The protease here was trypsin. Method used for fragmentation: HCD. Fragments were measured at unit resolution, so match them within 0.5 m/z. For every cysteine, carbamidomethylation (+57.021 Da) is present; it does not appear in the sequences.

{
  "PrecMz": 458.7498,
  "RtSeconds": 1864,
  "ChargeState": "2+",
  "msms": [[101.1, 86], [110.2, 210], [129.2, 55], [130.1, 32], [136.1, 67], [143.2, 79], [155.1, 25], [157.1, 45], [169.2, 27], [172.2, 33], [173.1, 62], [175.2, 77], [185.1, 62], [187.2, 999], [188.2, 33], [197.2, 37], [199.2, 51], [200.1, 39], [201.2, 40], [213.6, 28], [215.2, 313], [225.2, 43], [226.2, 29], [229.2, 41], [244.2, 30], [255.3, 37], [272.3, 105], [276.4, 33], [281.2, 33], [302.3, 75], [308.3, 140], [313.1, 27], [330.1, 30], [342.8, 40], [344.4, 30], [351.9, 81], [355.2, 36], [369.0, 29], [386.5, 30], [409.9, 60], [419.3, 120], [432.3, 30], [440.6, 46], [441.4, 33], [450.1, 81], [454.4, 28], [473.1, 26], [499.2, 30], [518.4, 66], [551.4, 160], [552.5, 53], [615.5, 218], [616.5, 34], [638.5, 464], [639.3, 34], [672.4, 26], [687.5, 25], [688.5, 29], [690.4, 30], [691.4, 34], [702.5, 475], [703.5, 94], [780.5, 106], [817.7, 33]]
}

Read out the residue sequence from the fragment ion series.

From precursor m/z 458.7498 and charge 2+, the neutral mass comes to 915.485 Da.

y series, C-terminal residue first, counted from water plus a proton (19.018):
y1 175.2: +156.2 = R
y2 272.3: +97.1 = P
y3 419.3: +147.0 = possibly F, or M(+15.99)
y4 518.4: +99.1 = V
y5 615.5: +97.1 = P
y6 702.5: +87.0 = S
Gap between the last y ion and the whole peptide (MH+): 214.0 = tentatively D + V, or L/I + T, order unknown

Start at 1.007 (a proton) and follow the b series from the N-terminus:
b2 215.2: +214.2 = tentatively D + V, or L/I + T, order unknown
b3 302.3: +87.1 = S

Putting the steps together: [214.2 Da]SPV[147.0 Da]PR. This is not a full sequence.

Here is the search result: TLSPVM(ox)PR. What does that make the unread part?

214.2 = TL (calculated 214.132)
147.0 = M(ox) (calculated 147.035)
The peptide's calculated mass is 915.485 Da.

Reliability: confident
Fragment matches:
m/z 175.2: y1
m/z 187.2: a2
m/z 197.2: b2-18
m/z 215.2: b2
m/z 255.3: y2-17
m/z 272.3: y2
m/z 302.3: b3
m/z 308.3: y5(2+)
m/z 351.9: y6(2+)
m/z 419.3: y3
m/z 450.1: p-18(2+)
m/z 518.4: y4
m/z 615.5: y5
m/z 616.5: y5 M+1
m/z 702.5: y6
m/z 703.5: y6 M+1